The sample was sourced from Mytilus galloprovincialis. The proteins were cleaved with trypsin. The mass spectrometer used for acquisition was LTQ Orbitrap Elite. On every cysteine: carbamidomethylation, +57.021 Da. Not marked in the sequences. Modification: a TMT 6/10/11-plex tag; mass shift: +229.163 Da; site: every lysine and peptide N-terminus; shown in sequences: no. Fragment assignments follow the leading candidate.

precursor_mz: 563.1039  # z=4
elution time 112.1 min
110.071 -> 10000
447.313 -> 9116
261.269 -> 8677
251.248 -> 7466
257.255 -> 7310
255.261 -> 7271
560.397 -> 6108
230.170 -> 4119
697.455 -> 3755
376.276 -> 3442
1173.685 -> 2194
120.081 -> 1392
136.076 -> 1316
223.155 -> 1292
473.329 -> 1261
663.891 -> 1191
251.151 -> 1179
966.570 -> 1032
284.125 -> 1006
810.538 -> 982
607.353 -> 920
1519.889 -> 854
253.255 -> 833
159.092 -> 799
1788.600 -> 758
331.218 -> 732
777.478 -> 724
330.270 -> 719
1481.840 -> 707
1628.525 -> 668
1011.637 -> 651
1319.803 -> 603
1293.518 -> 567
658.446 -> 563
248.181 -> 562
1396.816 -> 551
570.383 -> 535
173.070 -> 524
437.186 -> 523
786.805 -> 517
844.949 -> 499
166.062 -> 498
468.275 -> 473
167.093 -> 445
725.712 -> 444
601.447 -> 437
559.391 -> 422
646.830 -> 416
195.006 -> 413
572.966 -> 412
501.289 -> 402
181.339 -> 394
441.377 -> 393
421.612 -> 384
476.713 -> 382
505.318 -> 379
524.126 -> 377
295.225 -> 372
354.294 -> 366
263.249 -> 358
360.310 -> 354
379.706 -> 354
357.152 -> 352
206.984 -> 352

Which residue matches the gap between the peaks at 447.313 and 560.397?
Between the peaks lies a gap of 113.084, matching leucine or isoleucine (L/I), for which the residue mass is 113.084.

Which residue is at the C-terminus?
K, that is, lysine.

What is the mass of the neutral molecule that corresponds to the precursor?
By the relation M = (m/z − 1.00728) × 4, M is 2248.386 Da.

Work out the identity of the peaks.
110.07 -> immonium H | 447.31 -> y2 | 560.40 -> y3 | 230.17 -> tag ion | 697.46 -> y4 | 376.28 -> y1 | 663.89 -> b9(2+) | 284.13 -> internal PGE | 810.54 -> y5 | 607.35 -> b8(2+) | 331.22 -> b1 | 505.32 -> b6-H2O(2+)

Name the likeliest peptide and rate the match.
TGQGKPGELLIHIAK
Conf.: 0.99